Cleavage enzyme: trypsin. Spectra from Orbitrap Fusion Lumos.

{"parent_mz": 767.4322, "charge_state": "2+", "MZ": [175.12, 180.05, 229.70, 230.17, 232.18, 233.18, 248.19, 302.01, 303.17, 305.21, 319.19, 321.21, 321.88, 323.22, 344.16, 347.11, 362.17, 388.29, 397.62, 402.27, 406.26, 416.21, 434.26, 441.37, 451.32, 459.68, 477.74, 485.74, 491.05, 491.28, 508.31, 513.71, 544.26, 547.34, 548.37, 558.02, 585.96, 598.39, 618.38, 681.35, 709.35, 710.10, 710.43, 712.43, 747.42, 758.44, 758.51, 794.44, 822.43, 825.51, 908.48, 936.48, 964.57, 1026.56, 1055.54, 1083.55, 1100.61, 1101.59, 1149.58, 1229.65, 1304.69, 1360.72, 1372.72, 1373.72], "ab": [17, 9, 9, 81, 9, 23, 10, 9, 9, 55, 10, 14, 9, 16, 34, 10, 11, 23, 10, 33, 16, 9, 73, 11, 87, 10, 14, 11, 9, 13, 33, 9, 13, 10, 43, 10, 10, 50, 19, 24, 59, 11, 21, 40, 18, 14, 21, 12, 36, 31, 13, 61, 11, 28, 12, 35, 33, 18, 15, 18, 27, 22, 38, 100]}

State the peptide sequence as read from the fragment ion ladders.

Given a precursor m/z of 767.4322 and a charge of 2+, the neutral mass equals 1532.850 Da.

y ladder as read from the C-terminus, with water plus a proton (19.018) as the base:
y1 451.32: +432.30 = K(+304.21)
y2 598.39: +147.07 = F
y3 712.43: +114.04 = N
y4 825.51: +113.08 = L/I
y6 1100.61: +275.10 = possibly M(+15.99) + Q
Going from the last y ion to the whole peptide (MH+): 433.25 = E with the terminal +304.21

b series read N-terminus first; origin at a proton (1.007):
b1 434.26: +433.25 = E with the terminal +304.21
b2 491.28: +57.02 = G
b? 709.35: +218.07 = possibly A + M(+15.99), or M + S
b? 822.43: +113.08 = L/I
b? 936.48: +114.05 = N
b? 1083.55: +147.07 = F
Last b ion to MH+ minus water: 432.30 = K(+304.21)

Together the steps give [TMTpro]-EG<218.07>LNFK[TMTpro], with each open stretch written as its mass. Mass does not tell L from I, so L stands for either.

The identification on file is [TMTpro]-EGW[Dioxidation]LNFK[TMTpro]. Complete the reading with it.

W[Dioxidation] accounts for the 218.07 gap (calc. 218.069).
The whole peptide comes to 1532.848 Da, against 1532.850 measured.

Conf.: 0.90
Peak annotations: 305.21 [whole tag], 406.26 [a1], 434.26 [b1], 451.32 [y1], 491.28 [b2], 598.39 [y2], 681.35 [a3], 709.35 [b3], 712.43 [y3], 794.44 [a4], 822.43 [b4], 825.51 [y4], 908.48 [a5], 936.48 [b5], 1026.56 [y5-NH3], 1055.54 [a6], 1083.55 [b6], 1100.61 [y6]